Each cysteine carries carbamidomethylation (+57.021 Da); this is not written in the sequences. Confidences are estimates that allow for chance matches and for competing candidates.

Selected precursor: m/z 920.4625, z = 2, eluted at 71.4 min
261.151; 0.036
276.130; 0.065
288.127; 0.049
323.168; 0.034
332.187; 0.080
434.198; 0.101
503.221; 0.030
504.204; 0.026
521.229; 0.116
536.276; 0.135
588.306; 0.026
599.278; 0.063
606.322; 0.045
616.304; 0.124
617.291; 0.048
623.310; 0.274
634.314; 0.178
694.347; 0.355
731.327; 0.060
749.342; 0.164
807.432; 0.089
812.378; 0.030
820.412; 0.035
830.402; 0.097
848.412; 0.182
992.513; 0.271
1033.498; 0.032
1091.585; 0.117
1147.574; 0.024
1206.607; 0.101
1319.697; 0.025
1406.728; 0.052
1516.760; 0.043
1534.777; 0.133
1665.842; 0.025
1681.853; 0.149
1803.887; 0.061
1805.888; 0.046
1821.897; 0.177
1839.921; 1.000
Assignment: SFAAGTIDGVGGLNFTQGK 65%; alternatively something else 35%
Neutral mass: 1838.910 Da
Marked peaks:
- 332.187: y3
- 694.347: y6
- 807.432: y7
- 1406.728: y14
- 1534.777: y16
- 434.198: b5
- 1033.498: b12
- 1516.760: y16-H2O
- 288.127: b3-H2O
- 1839.921: prec

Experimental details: Protein cleavage by trypsin.